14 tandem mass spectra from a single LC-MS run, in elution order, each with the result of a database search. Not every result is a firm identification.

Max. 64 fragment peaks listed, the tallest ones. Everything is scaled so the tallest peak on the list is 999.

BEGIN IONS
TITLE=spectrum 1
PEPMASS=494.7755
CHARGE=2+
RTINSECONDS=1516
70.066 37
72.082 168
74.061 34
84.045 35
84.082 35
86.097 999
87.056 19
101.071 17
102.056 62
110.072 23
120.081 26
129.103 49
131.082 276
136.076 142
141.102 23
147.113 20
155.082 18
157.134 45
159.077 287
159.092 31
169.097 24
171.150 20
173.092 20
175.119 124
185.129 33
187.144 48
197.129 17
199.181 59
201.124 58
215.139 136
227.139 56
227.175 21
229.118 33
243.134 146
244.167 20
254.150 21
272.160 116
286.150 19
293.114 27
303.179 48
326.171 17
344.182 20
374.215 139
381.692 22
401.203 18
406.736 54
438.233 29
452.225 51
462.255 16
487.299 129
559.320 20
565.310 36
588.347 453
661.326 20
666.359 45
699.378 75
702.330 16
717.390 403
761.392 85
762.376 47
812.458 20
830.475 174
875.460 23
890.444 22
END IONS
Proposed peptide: KVEEEAKR
Probability: 0.80
Alternative assignments: none of these (confidence 0.20)
Measured neutral mass: 987.536 Da
Fragment annotation: 72.082 [imm V] | 84.045 [imm E-H2O] | 84.082 [imm K-NH3] | 102.056 [imm E] | 175.119 [y1] | 761.392 [y6]

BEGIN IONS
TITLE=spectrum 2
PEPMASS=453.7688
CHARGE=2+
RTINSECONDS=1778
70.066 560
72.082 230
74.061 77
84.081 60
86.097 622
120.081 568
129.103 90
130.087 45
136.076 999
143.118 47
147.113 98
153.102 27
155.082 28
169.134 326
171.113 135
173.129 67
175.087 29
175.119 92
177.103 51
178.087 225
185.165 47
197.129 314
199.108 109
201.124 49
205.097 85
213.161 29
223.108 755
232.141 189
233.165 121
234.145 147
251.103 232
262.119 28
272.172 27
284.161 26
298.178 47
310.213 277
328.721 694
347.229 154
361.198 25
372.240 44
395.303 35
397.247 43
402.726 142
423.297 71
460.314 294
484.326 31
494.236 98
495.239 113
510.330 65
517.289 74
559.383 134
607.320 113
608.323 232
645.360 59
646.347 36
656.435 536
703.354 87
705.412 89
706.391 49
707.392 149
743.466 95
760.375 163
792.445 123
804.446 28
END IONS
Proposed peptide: YSPVLLSK
Probability: 0.99
Mass error: +0.9 ppm
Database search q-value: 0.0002
Protein: N-succinylarginine dihydrolase (astB, Q7N2H0)
Measured neutral mass: 905.523 Da
Order taken from the database: none
Fragment annotation: 70.066 [imm P] | 72.082 [imm V] | 84.081 [imm K-NH3] | 86.097 [imm L/I] | 129.103 [y1-H2O] | 130.087 [y1-NH3] | 136.076 [imm Y] | 147.113 [y1] | 169.134 [internal PV-CO] | 173.129 [internal LS-CO] | 185.165 [internal VL-CO] | 197.129 [internal PV] | 201.124 [internal LS] | 213.161 [internal VL] | 223.108 [a2] | 234.145 [y2] | 251.103 [b2] | 284.161 [internal SPV] | 310.213 [internal PVL] | 328.721 [y6 2+] | 347.229 [y3] | 372.240 [y7 2+] | 397.247 [internal SPVL] | 423.297 [internal PVLL] | 460.314 [y4] | 510.330 [internal PVLLS] | 559.383 [y5] | 656.435 [y6] | 743.466 [y7]
Probably mixed in: TPVIFDGR (2+), giving 175.119 [y1] | 199.108 [b2] | 232.141 [y2] | 298.178 [b3] | 494.236 [y4] | 607.320 [y5] | 706.391 [y6]

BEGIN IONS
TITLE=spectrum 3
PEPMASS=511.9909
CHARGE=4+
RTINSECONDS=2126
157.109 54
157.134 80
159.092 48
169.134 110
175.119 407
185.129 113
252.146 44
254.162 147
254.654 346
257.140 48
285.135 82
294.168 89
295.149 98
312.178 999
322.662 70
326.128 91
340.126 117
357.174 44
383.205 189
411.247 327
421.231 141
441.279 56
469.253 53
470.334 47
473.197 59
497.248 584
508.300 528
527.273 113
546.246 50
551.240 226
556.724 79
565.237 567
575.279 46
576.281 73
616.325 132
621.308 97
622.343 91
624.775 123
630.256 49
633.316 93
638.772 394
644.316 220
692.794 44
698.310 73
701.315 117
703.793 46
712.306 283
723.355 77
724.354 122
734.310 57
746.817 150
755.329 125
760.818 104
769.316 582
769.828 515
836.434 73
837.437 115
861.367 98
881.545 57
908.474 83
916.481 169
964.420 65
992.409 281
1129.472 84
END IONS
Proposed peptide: RPENFC[+57.0215]GMHFFNPVHR
Probability: 0.99
Mass error: +1.8 ppm
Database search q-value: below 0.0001
Protein: Fatty acid oxidation complex subunit alpha (fadB, Q7MZ92)
Measured neutral mass: 2043.934 Da
Order taken from the database: R1-P2
Fragment annotation: 157.109 [y1-H2O] | 175.119 [y1] | 254.162 [b2] | 254.654 [y4 2+] | 257.140 [y6 3+] | 285.135 [internal HF] | 294.168 [y2-H2O] | 295.149 [y2-NH3] | 312.178 [y2] | 322.662 [b5 2+] | 326.128 [internal GMH] | 383.205 [b3] | 411.247 [y3] | 469.253 [a4] | 473.197 [internal GMHF] | 497.248 [b4] | 508.300 [y4] | 527.273 [y8 2+] | 546.246 [internal HFFN] | 556.724 [b9-NH3 2+] | 565.237 [b9 2+] | 616.325 [a5] | 621.308 [y10 2+] | 622.343 [y5] | 630.256 [b10-NH3 2+] | 638.772 [b10 2+] | 644.316 [b5] | 701.315 [y11 2+] | 703.793 [b11-NH3 2+] | 712.306 [b11 2+] | 760.818 [b12-NH3 2+] | 861.367 [b7] | 916.481 [y7] | 964.420 [a8] | 992.409 [b8] | 1129.472 [b9]

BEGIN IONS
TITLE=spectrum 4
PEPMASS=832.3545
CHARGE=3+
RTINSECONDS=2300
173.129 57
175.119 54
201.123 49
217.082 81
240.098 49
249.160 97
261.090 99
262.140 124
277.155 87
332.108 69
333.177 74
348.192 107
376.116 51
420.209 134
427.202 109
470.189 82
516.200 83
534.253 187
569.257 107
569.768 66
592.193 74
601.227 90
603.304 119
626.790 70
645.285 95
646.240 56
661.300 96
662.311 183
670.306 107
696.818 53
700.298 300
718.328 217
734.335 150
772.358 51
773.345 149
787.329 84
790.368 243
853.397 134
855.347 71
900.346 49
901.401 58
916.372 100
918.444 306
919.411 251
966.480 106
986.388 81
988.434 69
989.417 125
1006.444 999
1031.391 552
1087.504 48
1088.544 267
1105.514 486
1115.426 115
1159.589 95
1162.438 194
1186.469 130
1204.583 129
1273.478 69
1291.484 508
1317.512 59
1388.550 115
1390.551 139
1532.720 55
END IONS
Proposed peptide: MPDEQVSEDMEVVSEQQNSADK
Probability: 0.98
Mass error: -2.4 ppm
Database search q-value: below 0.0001
Protein: Protein GrpE (grpE, Q7N1U7)
Measured neutral mass: 2494.042 Da
Order taken from the database: M1-Q5, D21-K22
Fragment annotation: 217.082 [internal SE] | 261.090 [internal ME] | 262.140 [y2] | 332.108 [internal SED] | 333.177 [y3] | 376.116 [internal EDM] | 420.209 [y4] | 470.189 [internal PDEQ] | 534.253 [y5] | 569.257 [internal PDEQV] | 601.227 [b5] | 645.285 [y6-NH3] | 662.311 [y6] | 700.298 [b6] | 772.358 [y7-H2O] | 773.345 [y7-NH3] | 787.329 [b7] | 790.368 [y7] | 901.401 [y8-H2O] | 916.372 [b8] | 919.411 [y8] | 988.434 [y9-H2O] | 989.417 [y9-NH3] | 1006.444 [y9] | 1031.391 [b9] | 1087.504 [y10-H2O] | 1105.514 [y10] | 1162.438 [b10] | 1204.583 [y11] | 1273.478 [b11-H2O] | 1291.484 [b11] | 1390.551 [b12]

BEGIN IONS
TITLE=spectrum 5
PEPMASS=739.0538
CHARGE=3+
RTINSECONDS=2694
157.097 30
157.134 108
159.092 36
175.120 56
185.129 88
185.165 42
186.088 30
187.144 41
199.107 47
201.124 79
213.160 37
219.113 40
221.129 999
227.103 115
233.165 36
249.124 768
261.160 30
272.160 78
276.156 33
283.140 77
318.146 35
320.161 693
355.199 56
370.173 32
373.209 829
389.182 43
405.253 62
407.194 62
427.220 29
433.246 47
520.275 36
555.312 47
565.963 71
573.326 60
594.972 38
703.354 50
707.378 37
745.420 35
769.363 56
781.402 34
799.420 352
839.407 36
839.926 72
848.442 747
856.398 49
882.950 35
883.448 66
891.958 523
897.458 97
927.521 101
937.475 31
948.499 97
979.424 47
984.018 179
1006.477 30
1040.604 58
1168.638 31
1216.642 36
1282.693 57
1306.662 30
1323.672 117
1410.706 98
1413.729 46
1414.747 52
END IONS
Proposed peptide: TFAISPGQMNQLKPESIPEK
Probability: 0.99
Mass error: +1.9 ppm
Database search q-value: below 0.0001
Protein: Guanosine-inosine kinase (gsk, A0A6L9JSE3)
Measured neutral mass: 2214.140 Da
Order taken from the database: T1-F2, P6-Q8, N10-Q11, P14-E15, S16-I17, E19-K20
Fragment annotation: 157.134 [internal AI-CO] | 185.129 [internal AI] | 186.088 [internal GQ] | 199.107 [internal PE-CO] | 201.124 [internal IS] | 219.113 [internal FA] | 221.129 [a2] | 227.103 [internal PE] | 249.124 [b2] | 272.160 [internal AIS] | 276.156 [y2] | 283.140 [internal PGQ] | 320.161 [b3] | 355.199 [y3-H2O] | 370.173 [internal SPGQ] | 373.209 [y3] | 405.253 [a4] | 427.220 [internal PESI] | 433.246 [b4] | 520.275 [b5] | 555.312 [y5-H2O] | 573.326 [y5] | 707.378 [y12 2+] | 799.420 [y7] | 839.926 [y15-NH3 2+] | 848.442 [y15 2+] | 882.950 [y16-H2O 2+] | 883.448 [y16-NH3 2+] | 891.958 [y16 2+] | 927.521 [y8] | 948.499 [y17 2+] | 984.018 [y18 2+] | 1040.604 [y9] | 1282.693 [y11]

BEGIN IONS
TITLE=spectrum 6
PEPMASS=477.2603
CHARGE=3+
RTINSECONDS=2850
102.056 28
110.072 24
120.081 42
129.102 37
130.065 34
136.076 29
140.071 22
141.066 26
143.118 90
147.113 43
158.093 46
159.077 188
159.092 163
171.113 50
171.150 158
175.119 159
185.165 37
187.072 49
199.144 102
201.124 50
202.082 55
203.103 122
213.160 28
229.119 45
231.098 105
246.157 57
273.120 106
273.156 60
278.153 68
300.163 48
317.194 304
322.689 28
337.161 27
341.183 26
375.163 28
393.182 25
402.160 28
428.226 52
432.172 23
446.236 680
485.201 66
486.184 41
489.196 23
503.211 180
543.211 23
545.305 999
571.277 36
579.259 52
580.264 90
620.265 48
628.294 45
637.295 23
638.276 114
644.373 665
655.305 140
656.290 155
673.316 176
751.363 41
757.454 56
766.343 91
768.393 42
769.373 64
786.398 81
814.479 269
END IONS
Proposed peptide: TESNALGIVVEAAR
Probability: 0.99
Mass error: +1.3 ppm
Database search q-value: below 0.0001
Protein: Uridine phosphorylase (GPY51_17930, A0A6L9JMS2)
Measured neutral mass: 1428.759 Da
Order taken from the database: T1-E2, S3-N4
Fragment annotation: 102.056 [imm E] | 143.118 [internal LG-CO] | 158.093 [y1-NH3] | 171.113 [internal LG] | 171.150 [internal VV-CO] | 175.119 [y1] | 185.165 [internal IV-CO] | 199.144 [internal VV] | 201.124 [internal VE-CO] | 202.082 [internal SN] | 203.103 [a2] | 213.160 [internal IV] | 229.119 [internal VE] | 231.098 [b2] | 246.157 [y2] | 273.120 [internal SNA] | 273.156 [y5 2+] | 317.194 [y3] | 322.689 [y6 2+] | 402.160 [internal ESNA] | 428.226 [y4-H2O] | 432.172 [b4] | 446.236 [y4] | 485.201 [b5-H2O] | 486.184 [b5-NH3] | 503.211 [b5] | 545.305 [y5] | 644.373 [y6] | 655.305 [b7-H2O] | 656.290 [b7-NH3] | 673.316 [b7] | 757.454 [y7] | 768.393 [b8-H2O] | 769.373 [b8-NH3] | 786.398 [b8] | 814.479 [y8]

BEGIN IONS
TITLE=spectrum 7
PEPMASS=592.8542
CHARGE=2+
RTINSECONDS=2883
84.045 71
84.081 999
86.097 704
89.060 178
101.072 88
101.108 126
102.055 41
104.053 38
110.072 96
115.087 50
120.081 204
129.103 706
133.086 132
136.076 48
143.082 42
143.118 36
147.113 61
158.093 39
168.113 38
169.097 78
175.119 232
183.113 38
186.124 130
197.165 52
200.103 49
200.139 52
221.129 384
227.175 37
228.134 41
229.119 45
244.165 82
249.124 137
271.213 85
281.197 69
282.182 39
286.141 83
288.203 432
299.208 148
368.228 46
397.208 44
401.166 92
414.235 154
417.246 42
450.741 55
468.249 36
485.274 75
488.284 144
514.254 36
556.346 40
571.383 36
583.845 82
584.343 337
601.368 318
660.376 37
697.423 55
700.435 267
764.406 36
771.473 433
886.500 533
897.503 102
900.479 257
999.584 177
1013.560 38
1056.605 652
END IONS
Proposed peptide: KGIDAVLAELR
Probability: 0.99
Mass error: +1.2 ppm
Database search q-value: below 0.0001
Protein: Large ribosomal subunit protein bL28 (rpmB, Q7MY29)
Measured neutral mass: 1183.694 Da
Order taken from the database: none
Fragment annotation: 84.045 [imm E-H2O] | 84.081 [imm K-NH3] | 86.097 [imm L/I] | 101.108 [a1] | 102.055 [imm E] | 158.093 [y1-NH3] | 168.113 [b2-H2O] | 169.097 [b2-NH3] | 175.119 [y1] | 186.124 [b2] | 229.119 [internal ID] | 271.213 [a3] | 281.197 [b3-H2O] | 282.182 [b3-NH3] | 286.141 [internal GID] | 288.203 [y2] | 299.208 [b3] | 397.208 [b4-NH3] | 414.235 [b4] | 417.246 [y3] | 468.249 [b5-NH3] | 485.274 [b5] | 488.284 [y4] | 556.346 [a6] | 583.845 [parent-H2O 2+] | 584.343 [b6] | 601.368 [y5] | 697.423 [b7] | 700.435 [y6] | 771.473 [y7] | 886.500 [y8] | 897.503 [b9] | 999.584 [y9] | 1056.605 [y10]

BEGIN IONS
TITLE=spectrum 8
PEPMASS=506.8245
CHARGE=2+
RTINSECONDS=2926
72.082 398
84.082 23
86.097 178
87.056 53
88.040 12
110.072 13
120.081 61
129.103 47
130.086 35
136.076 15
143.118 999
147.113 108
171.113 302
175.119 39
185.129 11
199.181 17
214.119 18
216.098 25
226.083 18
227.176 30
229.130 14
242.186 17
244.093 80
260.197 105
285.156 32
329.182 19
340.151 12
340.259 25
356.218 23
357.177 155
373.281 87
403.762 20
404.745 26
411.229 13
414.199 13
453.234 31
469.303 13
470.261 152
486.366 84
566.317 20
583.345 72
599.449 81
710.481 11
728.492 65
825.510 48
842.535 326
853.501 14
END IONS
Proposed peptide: AVNELLILK
Probability: 0.99
Mass error: +1.6 ppm
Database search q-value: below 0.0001
Protein: Threonylcarbamoyl-AMP synthase (tsaC, Q7MYI5)
Measured neutral mass: 1011.634 Da
Order taken from the database: A1-V2
Fragment annotation: 72.082 [imm V] | 84.082 [imm K-NH3] | 86.097 [imm L/I] | 87.056 [imm N] | 129.103 [y1-H2O] | 130.086 [y1-NH3] | 143.118 [a2] | 147.113 [y1] | 171.113 [b2] | 199.181 [internal LL-CO] | 214.119 [internal VN] | 216.098 [internal NE-CO] | 226.083 [internal NE-H2O] | 227.176 [internal LL] | 242.186 [y2-H2O] | 244.093 [internal NE] | 260.197 [y2] | 285.156 [b3] | 340.259 [internal LLI] | 356.218 [internal ELL] | 357.177 [internal NEL] | 373.281 [y3] | 414.199 [b4] | 469.303 [internal ELLI] | 470.261 [internal NELL] | 486.366 [y4] | 599.449 [y5] | 710.481 [y6-H2O] | 728.492 [y6] | 825.510 [y7-NH3] | 842.535 [y7]

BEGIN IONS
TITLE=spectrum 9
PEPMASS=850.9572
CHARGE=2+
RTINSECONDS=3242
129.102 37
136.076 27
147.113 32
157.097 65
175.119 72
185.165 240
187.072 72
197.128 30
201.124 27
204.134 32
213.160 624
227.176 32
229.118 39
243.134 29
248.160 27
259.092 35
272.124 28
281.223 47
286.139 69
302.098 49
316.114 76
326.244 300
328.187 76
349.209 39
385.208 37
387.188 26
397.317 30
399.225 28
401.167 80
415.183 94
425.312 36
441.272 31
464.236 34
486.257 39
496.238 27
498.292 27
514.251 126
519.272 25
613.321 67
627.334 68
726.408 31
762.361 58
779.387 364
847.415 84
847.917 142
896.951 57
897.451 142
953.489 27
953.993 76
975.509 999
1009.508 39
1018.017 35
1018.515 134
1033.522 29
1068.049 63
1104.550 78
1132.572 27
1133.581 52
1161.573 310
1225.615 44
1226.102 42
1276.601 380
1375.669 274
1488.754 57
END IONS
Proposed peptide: VLIVDGEPVPYC[+57.0215]LAR
Probability: 0.99
Mass error: +1.8 ppm
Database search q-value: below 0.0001
Protein: Glutathione synthetase (gshB, Q7M7H8)
Measured neutral mass: 1699.900 Da
Order taken from the database: V1-L2, P8-V9, P10-Y11, C12-A14
Fragment annotation: 136.076 [imm Y] | 175.119 [y1] | 185.165 [a2] | 187.072 [internal GE] | 197.128 [internal PV] | 213.160 [b2] | 227.176 [internal LI] | 272.124 [internal VDG] | 302.098 [internal DGE] | 326.244 [b3] | 328.187 [internal IVD] | 385.208 [internal IVDG] | 397.317 [a4] | 401.167 [internal VDGE] | 425.312 [b4] | 441.272 [internal LIVD] | 519.272 [y4] | 726.408 [b7] | 762.361 [y6-NH3] | 779.387 [y6] | 975.509 [y8] | 1104.550 [y9] | 1161.573 [y10] | 1276.601 [y11] | 1375.669 [y12] | 1488.754 [y13]

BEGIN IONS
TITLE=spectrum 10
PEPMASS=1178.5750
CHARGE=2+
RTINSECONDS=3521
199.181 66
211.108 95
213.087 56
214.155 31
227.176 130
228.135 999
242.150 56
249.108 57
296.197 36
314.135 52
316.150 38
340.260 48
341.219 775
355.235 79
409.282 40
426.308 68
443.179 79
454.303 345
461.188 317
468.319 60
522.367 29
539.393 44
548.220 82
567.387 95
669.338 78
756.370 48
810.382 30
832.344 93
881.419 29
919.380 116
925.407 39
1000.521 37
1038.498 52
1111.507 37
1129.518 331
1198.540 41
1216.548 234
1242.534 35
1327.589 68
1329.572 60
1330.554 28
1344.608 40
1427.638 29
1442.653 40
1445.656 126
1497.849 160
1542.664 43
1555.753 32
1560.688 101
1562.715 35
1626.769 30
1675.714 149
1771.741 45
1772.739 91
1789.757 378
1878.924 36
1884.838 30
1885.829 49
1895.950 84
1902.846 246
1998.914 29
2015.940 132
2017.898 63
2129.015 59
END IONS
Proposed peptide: VQILLNDDTQSPLSHFSPDTE
Probability: 0.99
Mass error: +5.3 ppm
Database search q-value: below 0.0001
Protein: Exodeoxyribonuclease 7 small subunit (xseB, Q7N0J8)
Measured neutral mass: 2355.135 Da
Order taken from the database: V1-Q2, P12-L13, H15-F16, P18-D19, T20-E21
Fragment annotation: 199.181 [internal IL-CO] | 211.108 [b2-NH3] | 213.087 [internal PD] | 214.155 [internal QI-CO] | 227.176 [internal IL] | 228.135 [b2] | 242.150 [internal QI] | 249.108 [y2] | 314.135 [internal PDT] | 340.260 [internal ILL] | 341.219 [b3] | 355.235 [internal QIL] | 426.308 [a4] | 443.179 [y4-H2O] | 454.303 [b4] | 461.188 [y4] | 468.319 [internal QILL] | 539.393 [a5] | 548.220 [y5] | 567.387 [b5] | 669.338 [internal PLSHFS] | 832.344 [y7] | 919.380 [y8] | 1111.507 [y10-H2O] | 1129.518 [y10] | 1198.540 [y11-H2O] | 1216.548 [y11] | 1327.589 [y12-NH3] | 1344.608 [y12] | 1427.638 [y13-H2O] | 1445.656 [y13] | 1542.664 [y14-H2O] | 1560.688 [y14] | 1675.714 [y15] | 1771.741 [y16-H2O] | 1772.739 [y16-NH3] | 1789.757 [y16] | 1878.924 [b17-NH3] | 1884.838 [y17-H2O] | 1885.829 [y17-H2O 13C] | 1895.950 [b17] | 1902.846 [y17] | 2129.015 [y19]

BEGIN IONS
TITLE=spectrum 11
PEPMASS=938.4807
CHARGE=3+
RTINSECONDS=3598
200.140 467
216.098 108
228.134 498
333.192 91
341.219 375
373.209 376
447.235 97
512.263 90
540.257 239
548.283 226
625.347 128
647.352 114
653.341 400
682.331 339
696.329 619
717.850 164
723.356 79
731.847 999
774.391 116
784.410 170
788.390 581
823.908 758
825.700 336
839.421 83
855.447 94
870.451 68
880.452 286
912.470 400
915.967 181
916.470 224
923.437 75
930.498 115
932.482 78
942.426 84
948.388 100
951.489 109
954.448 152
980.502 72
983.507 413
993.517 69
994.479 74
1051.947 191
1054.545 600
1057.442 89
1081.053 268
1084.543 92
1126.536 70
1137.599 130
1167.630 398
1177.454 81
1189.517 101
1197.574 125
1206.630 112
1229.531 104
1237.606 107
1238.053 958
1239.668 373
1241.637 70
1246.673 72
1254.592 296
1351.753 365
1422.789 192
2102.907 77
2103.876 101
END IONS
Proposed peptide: FGPTHIWDTAAGHAIAIAAGAHVTNWK
Probability: 0.99
Mass error: +0.2 ppm
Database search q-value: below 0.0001
Protein: 3'(2'),5'-bisphosphate nucleotidase CysQ (cysQ, A0A6L9JSW5)
Measured neutral mass: 2812.420 Da
Order taken from the database: F1-G2, P3-H5, T9-A10, W26-K27
Fragment annotation: 216.098 [internal TN] | 333.192 [y2] | 447.235 [y3] | 512.263 [a5] | 540.257 [b5] | 548.283 [y4] | 625.347 [a6] | 647.352 [y5] | 653.341 [b6] | 696.329 [b13 2+] | 731.847 [b14 2+] | 784.410 [y6] | 788.390 [b15 2+] | 823.908 [b16 2+] | 839.421 [b7] | 855.447 [y7] | 870.451 [y25 3+] | 880.452 [b17 2+] | 912.470 [y8] | 915.967 [b18 2+] | 916.470 [b18 2+ 13C] | 930.498 [y19 2+] | 932.482 [parent-H2O 3+] | 951.489 [b19 2+] | 954.448 [b8] | 983.507 [y9] | 1054.545 [y10] | 1081.053 [y21 2+] | 1126.536 [b10] | 1137.599 [y22 2+] | 1167.630 [y11] | 1197.574 [b11] | 1254.592 [b12] | 1351.753 [y13] | 1422.789 [y14]
Probably mixed in: NLIPPTMWGYDNDLKDYQYDPEK (3+), giving 228.134 [b2] | 341.219 [b3] | 373.209 [y3] | 942.426 [y7] | 1057.442 [y8]

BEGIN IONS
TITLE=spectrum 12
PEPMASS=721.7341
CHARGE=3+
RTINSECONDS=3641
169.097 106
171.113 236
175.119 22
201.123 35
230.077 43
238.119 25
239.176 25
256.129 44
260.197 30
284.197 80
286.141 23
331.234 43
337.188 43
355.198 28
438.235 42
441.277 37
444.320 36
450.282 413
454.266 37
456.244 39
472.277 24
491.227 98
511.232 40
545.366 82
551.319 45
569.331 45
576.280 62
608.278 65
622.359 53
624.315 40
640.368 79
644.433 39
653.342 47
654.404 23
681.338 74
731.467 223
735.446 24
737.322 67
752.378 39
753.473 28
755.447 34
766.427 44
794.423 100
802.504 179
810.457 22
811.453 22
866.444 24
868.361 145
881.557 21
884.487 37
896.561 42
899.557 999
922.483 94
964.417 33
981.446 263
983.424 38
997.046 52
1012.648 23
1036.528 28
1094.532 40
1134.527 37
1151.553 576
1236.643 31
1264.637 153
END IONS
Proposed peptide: AVLMEHLQNDIPASVTLALK
Probability: 0.99
Mass error: +1.6 ppm
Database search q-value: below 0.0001
Protein: Probable nicotinate-nucleotide pyrophosphorylase [carboxylating] (nadC, A0A6L9JKP5)
Measured neutral mass: 2162.180 Da
Order taken from the database: A1-V2, M4-E5, L19-K20
Fragment annotation: 169.097 [internal PA] | 171.113 [b2] | 201.123 [internal VT] | 230.077 [internal ND] | 238.119 [internal PAS-H2O] | 256.129 [internal PAS] | 260.197 [y2] | 284.197 [b3] | 331.234 [y3] | 355.198 [internal PASV] | 441.277 [y9-H2O 2+] | 444.320 [y4] | 450.282 [y9 2+] | 456.244 [internal PASVT] | 511.232 [internal LMEH] | 545.366 [y5] | 569.331 [internal PASVTL] | 576.280 [b10 2+] | 644.433 [y6] | 653.342 [a6] | 681.338 [b6] | 731.467 [y7] | 766.427 [a7] | 794.423 [b7] | 802.504 [y8] | 810.457 [y15 2+] | 899.557 [y9] | 922.483 [b8] | 997.046 [y18 2+] | 1012.648 [y10] | 1036.528 [b9] | 1134.527 [b10-NH3] | 1151.553 [b10] | 1236.643 [a11] | 1264.637 [b11]

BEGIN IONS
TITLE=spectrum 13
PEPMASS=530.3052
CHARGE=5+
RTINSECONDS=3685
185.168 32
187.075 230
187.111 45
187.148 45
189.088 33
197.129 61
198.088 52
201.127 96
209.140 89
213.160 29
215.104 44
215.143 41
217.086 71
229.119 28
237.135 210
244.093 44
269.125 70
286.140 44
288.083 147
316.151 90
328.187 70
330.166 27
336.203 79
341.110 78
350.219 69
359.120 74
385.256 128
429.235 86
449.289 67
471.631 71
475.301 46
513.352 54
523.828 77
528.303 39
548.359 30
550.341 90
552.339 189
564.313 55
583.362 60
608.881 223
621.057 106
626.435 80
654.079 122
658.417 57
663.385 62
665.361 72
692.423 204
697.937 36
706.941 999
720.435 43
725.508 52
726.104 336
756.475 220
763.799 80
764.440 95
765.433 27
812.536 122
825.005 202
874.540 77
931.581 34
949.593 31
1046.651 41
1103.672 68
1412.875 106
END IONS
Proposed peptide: ADGDLTDVLVHVPVIGPHSVIKPLR
Probability: 0.99
Mass error: +1.5 ppm
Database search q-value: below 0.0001
Protein: Uncharacterized protein (GPY51_05935, A0A6L9JNW5)
Measured neutral mass: 2646.490 Da
Order taken from the database: A1-G3, P23-R25
Fragment annotation: 185.168 [internal VL-CO] | 187.111 [internal SV] | 187.148 [internal LT-CO] | 189.088 [internal TD-CO] | 197.129 [internal VP] | 201.127 [internal DL-CO] | 209.140 [internal VH-CO] | 213.160 [internal VL] | 215.104 [internal DV] | 215.143 [internal LT] | 217.086 [internal TD] | 229.119 [internal DL] | 237.135 [internal VH] | 244.093 [b3] | 286.140 [internal GDL] | 288.083 [internal DGD] | 316.151 [internal TDV] | 328.187 [internal DVL] | 330.166 [internal DLT] | 336.203 [internal VHV] | 341.110 [b4-H2O] | 350.219 [internal LVH] | 359.120 [b4] | 385.256 [y3] | 429.235 [internal LTDV] | 449.289 [internal VLVH] | 471.631 [y13 3+] | 475.301 [y8 2+] | 513.352 [y4] | 523.828 [y9 2+] | 550.341 [y15 3+] | 552.339 [y10 2+] | 583.362 [y16 3+] | 608.881 [y11 2+] | 621.057 [y17 3+] | 626.435 [y5] | 654.079 [y18 3+] | 658.417 [y12 2+] | 692.423 [y19 3+] | 697.937 [y13-H2O 2+] | 706.941 [y13 2+] | 725.508 [y6] | 726.104 [y20 3+] | 756.475 [y14 2+] | 763.799 [y21 3+] | 812.536 [y7] | 825.005 [y15 2+] | 874.540 [y16 2+] | 931.581 [y8-H2O] | 949.593 [y8] | 1046.651 [y9] | 1103.672 [y10] | 1412.875 [y13]

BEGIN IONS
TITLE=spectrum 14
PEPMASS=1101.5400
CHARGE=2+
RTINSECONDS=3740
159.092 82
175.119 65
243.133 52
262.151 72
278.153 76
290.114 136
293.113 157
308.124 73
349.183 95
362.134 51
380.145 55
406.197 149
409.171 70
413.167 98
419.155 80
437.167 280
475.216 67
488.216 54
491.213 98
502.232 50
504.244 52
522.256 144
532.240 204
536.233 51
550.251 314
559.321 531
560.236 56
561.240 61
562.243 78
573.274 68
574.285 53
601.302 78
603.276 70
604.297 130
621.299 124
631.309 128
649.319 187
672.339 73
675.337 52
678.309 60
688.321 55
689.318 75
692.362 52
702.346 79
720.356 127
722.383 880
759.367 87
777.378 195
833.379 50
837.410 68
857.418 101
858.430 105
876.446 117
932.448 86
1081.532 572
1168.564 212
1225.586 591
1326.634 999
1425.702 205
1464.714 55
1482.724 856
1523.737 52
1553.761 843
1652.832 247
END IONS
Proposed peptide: GSYELVAGVTGSPFDYPLSSR
Probability: 0.99
Mass error: +0.6 ppm
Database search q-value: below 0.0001
Protein: 4-hydroxyphenylacetate 3-monooxygenase, oxygenase component (hpaB, A0A6L9JNE8)
Measured neutral mass: 2201.065 Da
Order taken from the database: G1-Y3, P13-F14, P17-L18
Fragment annotation: 175.119 [y1] | 243.133 [internal EL] | 262.151 [y2] | 290.114 [b3-H2O] | 293.113 [internal YE] | 308.124 [b3] | 349.183 [y3] | 362.134 [internal SYE-H2O] | 380.145 [internal SYE] | 406.197 [internal YEL] | 409.171 [a4] | 419.155 [b4-H2O] | 437.167 [b4] | 522.256 [a5] | 532.240 [b5-H2O] | 550.251 [b5] | 559.321 [y5] | 604.297 [y11-H2O 2+] | 631.309 [b6-H2O] | 649.319 [b6] | 692.362 [a7] | 702.346 [b7-H2O] | 720.356 [b7] | 722.383 [y6] | 759.367 [b8-H2O] | 777.378 [b8] | 837.410 [y7] | 858.430 [b9-H2O] | 876.446 [b9] | 1081.532 [y9] | 1168.564 [y10] | 1225.586 [y11] | 1326.634 [y12] | 1425.702 [y13] | 1464.714 [y14-H2O] | 1482.724 [y14] | 1553.761 [y15] | 1652.832 [y16]

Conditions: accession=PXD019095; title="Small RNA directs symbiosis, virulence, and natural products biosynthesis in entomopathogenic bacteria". The specimen is from Photorhabdus laumondii. Proteins were proteolysed with trypsin. Acquisition was done on Q Exactive.